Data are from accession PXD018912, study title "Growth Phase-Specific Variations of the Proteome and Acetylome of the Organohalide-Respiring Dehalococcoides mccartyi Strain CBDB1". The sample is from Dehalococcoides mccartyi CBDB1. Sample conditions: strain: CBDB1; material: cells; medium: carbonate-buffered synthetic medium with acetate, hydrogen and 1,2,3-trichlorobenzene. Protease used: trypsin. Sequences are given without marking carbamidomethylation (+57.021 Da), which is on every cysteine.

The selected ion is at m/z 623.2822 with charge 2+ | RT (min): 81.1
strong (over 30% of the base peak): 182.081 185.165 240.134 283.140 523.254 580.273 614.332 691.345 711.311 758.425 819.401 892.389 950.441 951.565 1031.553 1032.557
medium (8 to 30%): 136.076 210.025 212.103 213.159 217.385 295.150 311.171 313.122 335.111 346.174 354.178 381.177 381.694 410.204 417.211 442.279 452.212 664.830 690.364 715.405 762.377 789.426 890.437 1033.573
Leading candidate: (carb)-APAAPGPEAAGMY
Estimated probability: 0.30
Alternative assignments: anything else, 0.70
Neutral mass: 1244.550 Da
Annotation: 136.076 -> imm(Y), 182.081 -> y1, 212.103 -> b2, 240.134 -> internal-PAA, 283.140 -> b3, 313.122 -> y2, 354.178 -> b4, 381.177 -> internal-PGPE, 452.212 -> internal-PGPEA, 523.254 -> internal-PGPEAA, 892.389 -> y9